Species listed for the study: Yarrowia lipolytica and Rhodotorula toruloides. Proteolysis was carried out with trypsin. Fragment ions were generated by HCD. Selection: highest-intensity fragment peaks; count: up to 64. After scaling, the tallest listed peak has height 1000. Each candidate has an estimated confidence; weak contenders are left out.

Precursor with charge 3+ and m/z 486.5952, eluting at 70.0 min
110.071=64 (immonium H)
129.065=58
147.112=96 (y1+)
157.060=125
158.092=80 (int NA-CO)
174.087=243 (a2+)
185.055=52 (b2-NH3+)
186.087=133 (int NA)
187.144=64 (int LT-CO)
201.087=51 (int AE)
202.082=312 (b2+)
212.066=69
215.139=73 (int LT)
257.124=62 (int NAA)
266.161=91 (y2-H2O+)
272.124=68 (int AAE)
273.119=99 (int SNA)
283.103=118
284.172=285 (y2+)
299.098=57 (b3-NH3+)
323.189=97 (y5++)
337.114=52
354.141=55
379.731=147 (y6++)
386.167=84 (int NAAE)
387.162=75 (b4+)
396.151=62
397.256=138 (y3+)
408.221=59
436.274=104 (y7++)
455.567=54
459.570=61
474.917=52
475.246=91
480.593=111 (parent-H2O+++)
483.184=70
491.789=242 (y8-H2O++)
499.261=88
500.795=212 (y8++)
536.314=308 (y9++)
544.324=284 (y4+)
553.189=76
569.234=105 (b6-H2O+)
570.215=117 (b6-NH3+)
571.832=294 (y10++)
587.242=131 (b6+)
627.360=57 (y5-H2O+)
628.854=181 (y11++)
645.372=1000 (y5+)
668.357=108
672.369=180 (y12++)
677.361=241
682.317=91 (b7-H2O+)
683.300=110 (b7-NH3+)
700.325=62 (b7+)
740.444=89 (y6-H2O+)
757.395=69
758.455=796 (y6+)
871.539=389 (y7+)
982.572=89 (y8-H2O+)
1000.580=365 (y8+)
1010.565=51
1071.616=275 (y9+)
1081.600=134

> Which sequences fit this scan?
NSNAAEILTFLHK - near certain

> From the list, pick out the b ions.
b2, b4, b6 and b7.